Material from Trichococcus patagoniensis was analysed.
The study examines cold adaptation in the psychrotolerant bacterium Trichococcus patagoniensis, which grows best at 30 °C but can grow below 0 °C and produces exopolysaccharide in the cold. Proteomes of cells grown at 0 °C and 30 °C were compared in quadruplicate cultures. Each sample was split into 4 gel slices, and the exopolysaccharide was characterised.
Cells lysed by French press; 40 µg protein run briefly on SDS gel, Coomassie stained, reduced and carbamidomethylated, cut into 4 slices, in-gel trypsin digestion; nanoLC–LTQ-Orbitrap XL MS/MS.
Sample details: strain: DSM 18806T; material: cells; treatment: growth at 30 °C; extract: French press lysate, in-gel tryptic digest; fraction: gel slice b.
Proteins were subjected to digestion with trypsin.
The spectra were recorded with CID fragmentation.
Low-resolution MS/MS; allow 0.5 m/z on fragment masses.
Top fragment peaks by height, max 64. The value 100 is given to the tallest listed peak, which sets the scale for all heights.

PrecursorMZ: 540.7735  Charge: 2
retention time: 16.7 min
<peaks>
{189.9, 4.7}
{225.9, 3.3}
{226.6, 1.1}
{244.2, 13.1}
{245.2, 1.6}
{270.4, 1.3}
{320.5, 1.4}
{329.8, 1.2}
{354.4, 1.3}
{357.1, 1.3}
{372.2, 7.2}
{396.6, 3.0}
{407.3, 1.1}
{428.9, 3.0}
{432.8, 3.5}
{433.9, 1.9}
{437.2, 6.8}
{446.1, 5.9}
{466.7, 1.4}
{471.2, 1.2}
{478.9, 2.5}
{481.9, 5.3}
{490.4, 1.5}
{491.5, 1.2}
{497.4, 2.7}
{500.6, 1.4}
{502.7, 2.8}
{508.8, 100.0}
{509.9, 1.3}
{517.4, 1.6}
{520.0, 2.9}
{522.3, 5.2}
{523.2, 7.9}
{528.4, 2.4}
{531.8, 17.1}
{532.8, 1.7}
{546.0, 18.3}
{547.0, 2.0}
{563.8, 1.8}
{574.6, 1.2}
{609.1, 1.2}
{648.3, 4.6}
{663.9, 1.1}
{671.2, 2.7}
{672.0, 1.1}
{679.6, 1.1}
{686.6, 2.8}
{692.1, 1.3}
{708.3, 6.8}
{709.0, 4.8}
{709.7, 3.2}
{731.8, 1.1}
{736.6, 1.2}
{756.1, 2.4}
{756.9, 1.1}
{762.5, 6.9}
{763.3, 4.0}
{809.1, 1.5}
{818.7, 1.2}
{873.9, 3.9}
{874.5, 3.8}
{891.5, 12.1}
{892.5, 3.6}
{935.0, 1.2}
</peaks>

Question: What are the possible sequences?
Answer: [Acetyl]-M[Oxidation]ENLYKPK [0.99]

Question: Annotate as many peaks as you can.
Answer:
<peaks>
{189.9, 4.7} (b1)
{225.9, 3.3} (none)
{226.6, 1.1} (none)
{244.2, 13.1} (y2)
{245.2, 1.6} (none)
{270.4, 1.3} (none)
{320.5, 1.4} (none)
{329.8, 1.2} (none)
{354.4, 1.3} (none)
{357.1, 1.3} (none)
{372.2, 7.2} (y3)
{396.6, 3.0} (none)
{407.3, 1.1} (none)
{428.9, 3.0} (none)
{432.8, 3.5} (none)
{433.9, 1.9} (none)
{437.2, 6.8} (none)
{446.1, 5.9} (y7++)
{466.7, 1.4} (none)
{471.2, 1.2} (none)
{478.9, 2.5} (none)
{481.9, 5.3} (none)
{490.4, 1.5} (none)
{491.5, 1.2} (none)
{497.4, 2.7} (none)
{500.6, 1.4} (none)
{502.7, 2.8} (none)
{508.8, 100.0} (none)
{509.9, 1.3} (none)
{517.4, 1.6} (none)
{520.0, 2.9} (none)
{522.3, 5.2} (none)
{523.2, 7.9} (none)
{528.4, 2.4} (none)
{531.8, 17.1} (precursor-H2O++)
{532.8, 1.7} (none)
{546.0, 18.3} (b4)
{547.0, 2.0} (b4 isotope)
{563.8, 1.8} (none)
{574.6, 1.2} (none)
{609.1, 1.2} (none)
{648.3, 4.6} (y5)
{663.9, 1.1} (none)
{671.2, 2.7} (none)
{672.0, 1.1} (none)
{679.6, 1.1} (none)
{686.6, 2.8} (none)
{692.1, 1.3} (none)
{708.3, 6.8} (none)
{709.0, 4.8} (none)
{709.7, 3.2} (none)
{731.8, 1.1} (none)
{736.6, 1.2} (none)
{756.1, 2.4} (none)
{756.9, 1.1} (none)
{762.5, 6.9} (y6)
{763.3, 4.0} (y6 isotope)
{809.1, 1.5} (none)
{818.7, 1.2} (none)
{873.9, 3.9} (none)
{874.5, 3.8} (y7-NH3)
{891.5, 12.1} (y7)
{892.5, 3.6} (y7 isotope)
{935.0, 1.2} (none)
</peaks>

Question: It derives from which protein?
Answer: Glycosyltransferase involved in cell wall biosynthesis (C8U37_10237, A0A2T5IQ29), residues 1 to 8.

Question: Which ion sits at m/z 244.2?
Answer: The identity of the m/z 244.2 peak is y2: the last 2 residues (PK), charge 1+.

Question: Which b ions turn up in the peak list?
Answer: b1 and b4.